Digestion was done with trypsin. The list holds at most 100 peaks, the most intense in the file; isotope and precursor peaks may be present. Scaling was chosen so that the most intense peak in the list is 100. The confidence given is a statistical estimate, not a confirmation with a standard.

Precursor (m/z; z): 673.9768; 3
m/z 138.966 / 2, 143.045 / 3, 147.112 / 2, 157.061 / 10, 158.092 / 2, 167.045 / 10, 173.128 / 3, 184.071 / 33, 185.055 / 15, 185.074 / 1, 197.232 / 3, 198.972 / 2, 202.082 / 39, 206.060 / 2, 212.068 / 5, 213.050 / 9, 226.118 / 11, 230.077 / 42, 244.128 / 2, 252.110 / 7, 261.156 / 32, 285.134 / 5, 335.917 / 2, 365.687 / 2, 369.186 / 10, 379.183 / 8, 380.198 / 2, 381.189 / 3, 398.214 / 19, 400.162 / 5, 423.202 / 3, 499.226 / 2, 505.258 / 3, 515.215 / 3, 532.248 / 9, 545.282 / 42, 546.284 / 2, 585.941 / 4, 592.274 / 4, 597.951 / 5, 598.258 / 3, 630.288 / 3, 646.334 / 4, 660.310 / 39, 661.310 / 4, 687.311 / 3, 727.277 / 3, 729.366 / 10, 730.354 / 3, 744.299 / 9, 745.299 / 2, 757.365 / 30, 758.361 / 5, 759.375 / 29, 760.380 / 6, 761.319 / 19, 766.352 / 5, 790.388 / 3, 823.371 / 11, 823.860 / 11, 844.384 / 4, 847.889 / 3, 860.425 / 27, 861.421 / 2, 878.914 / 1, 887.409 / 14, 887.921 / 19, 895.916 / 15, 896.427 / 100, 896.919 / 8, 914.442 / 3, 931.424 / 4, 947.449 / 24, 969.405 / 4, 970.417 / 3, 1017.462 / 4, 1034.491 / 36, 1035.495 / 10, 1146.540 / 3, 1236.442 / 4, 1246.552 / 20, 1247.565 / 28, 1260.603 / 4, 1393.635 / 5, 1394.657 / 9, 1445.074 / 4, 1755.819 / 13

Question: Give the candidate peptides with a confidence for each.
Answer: NDPDRYPQSSTVDFHNK (high)

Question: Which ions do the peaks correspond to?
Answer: 147.11 is y1, 261.16 is y2, 398.21 is y3, 545.28 is y4, 660.31 is y5, 759.38 is y6, 380.20 is y6(2+), 860.43 is y7, 947.45 is y8, 1034.49 is y9, 895.92 is y15(2+), 230.08 is b2, 598.26 is b5, 761.32 is b6, 244.13 is y2-17, 381.19 is y3-17, 1017.46 is y9-17, 887.41 is y15-17(2+), 212.07 is b2-18, 213.05 is b2-17, 744.30 is b6-17, 969.41 is b8-17, 202.08 is a2, 226.12 is internal PQ, 252.11 is internal HN, 285.13 is internal FH, 369.19 is internal PDR, 400.16 is internal DFH, 499.23 is internal VDFH, 532.25 is internal PDRY, 757.37 is internal PDRYPQ, 546.28 is y4 isotope, 661.31 is y5 isotope, 745.30 is b6-17 isotope, 760.38 is y6 isotope, 861.42 is y7 isotope, 970.42 is b8-17 isotope, 1035.50 is y9 isotope

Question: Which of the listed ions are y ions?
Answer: y1, y2, y3, y4, y5, y6, y7, y8, y9 and y15.

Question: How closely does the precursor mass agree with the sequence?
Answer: Calc. m/z 673.9767, error +0.2 ppm.

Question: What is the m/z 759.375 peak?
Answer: That peak, m/z 759.375, is y6: the last 6 residues (VDFHNK), charge 1+.

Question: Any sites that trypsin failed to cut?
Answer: 1 skipped, after R5.